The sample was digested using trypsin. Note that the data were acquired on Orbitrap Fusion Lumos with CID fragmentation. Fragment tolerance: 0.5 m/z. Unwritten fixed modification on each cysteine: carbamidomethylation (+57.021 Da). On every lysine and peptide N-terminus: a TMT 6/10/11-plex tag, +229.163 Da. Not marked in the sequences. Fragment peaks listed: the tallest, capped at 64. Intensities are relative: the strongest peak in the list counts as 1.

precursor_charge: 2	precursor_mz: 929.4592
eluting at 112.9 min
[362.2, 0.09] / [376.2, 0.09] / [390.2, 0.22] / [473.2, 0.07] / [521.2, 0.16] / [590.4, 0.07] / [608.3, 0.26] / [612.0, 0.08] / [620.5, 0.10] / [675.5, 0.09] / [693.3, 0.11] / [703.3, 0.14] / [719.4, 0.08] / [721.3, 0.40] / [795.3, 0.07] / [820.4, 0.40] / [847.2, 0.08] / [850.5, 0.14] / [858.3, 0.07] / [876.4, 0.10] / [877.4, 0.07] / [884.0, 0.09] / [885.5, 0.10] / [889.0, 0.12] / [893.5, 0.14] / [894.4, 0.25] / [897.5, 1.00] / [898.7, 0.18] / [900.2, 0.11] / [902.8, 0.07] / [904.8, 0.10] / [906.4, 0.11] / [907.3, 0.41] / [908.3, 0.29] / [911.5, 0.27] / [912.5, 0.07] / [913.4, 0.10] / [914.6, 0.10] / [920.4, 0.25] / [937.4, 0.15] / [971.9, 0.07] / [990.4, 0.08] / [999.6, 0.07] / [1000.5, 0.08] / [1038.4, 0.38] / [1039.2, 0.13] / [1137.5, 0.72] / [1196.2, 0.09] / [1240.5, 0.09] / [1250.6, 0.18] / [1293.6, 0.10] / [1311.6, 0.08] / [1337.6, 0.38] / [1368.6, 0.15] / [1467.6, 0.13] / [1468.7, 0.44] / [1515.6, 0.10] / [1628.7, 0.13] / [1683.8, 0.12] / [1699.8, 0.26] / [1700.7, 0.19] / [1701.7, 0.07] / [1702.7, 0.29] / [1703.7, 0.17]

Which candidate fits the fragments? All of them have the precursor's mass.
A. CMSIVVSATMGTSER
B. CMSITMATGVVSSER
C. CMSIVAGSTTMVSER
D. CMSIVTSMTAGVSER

Selected: D, CMSIVTSMTAGVSER. Matches (b and y ions) = 12 for A, 10 for B, 13 for C and 18 for D.

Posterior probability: 0.99
Fragment annotation: 362.2: a1, 390.2: b1, 473.2: y4-NH3, 521.2: b2, 590.4: b3-H2O, 608.3: b3, 693.3: a4, 703.3: b4-H2O, 719.4: y7, 721.3: b4, 820.4: b5, 850.5: y8, 893.5: a6, 937.4: y9, 990.4: b7-H2O, 1038.4: y10, 1137.5: y11, 1240.5: b9, 1250.6: y12, 1293.6: b10-H2O, 1311.6: b10, 1337.6: y13, 1368.6: b11, 1467.6: b12, 1468.7: y14, 1683.8: b14